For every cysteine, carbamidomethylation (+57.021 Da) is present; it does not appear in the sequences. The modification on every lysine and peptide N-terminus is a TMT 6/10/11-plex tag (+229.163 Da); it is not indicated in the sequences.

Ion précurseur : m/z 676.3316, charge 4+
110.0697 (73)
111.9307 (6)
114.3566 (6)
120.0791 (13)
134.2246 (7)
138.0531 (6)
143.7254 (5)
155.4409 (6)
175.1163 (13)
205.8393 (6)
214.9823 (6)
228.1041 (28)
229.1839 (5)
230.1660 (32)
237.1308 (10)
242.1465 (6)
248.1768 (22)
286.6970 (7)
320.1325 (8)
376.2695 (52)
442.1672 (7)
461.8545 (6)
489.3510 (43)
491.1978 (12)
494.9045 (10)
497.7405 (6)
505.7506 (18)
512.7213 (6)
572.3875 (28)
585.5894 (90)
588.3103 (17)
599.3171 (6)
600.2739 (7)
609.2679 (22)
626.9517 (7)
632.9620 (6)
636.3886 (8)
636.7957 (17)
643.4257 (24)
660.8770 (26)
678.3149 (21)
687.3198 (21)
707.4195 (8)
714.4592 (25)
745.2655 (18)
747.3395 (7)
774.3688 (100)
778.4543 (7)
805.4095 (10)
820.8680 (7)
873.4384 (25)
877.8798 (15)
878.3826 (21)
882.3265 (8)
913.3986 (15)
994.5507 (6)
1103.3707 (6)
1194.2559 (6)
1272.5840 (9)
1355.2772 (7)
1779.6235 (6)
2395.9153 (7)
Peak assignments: 110.07 is immonium H; 120.08 is immonium F; 230.17 is tag ion; 237.13 is internal VH; 242.15 is internal AVA; 376.27 is y1; 489.35 is y2; 505.75 is b8^2; 572.39 is y3-CH4SO; 585.59 is b14^3; 588.31 is b4; 609.27 is b15^3; 636.39 is y3; 636.80 is b10^2; 643.43 is y4-CH4SO; 678.31 is b11-H2O^2; 687.32 is b11^2; 707.42 is y4; 714.46 is y5-CH4SO; 774.37 is b6; 778.45 is y5; 873.44 is b7; 877.88 is b14^2; 878.38 is b14^2 iso1; 913.40 is b15^2; 1272.58 is b10
Matches:
- ATGEADVHFDTHEDAVAAM(ox)LK (prob. 99%)
Formula: C111[13C]8H186N28[15N]2O39S
Precursor error: -16.6 ppm
Intensity explained: 70%
Cleavages seen: 13 of 20
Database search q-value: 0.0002
Neutral mass: 2701.297 Da

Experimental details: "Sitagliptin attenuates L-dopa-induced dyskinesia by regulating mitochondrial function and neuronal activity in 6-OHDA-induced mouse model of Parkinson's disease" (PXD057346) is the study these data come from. The sample comes from Mus musculus. Experimental condition: run type: fraction series; material: striatum; mixed conditions: vehicle + L-dopa and sitagliptin + L-dopa; fraction: fraction 05. For digestion, trypsin was used. Fragmentation was carried out by HCD, with Orbitrap Exploris 240 as the instrument.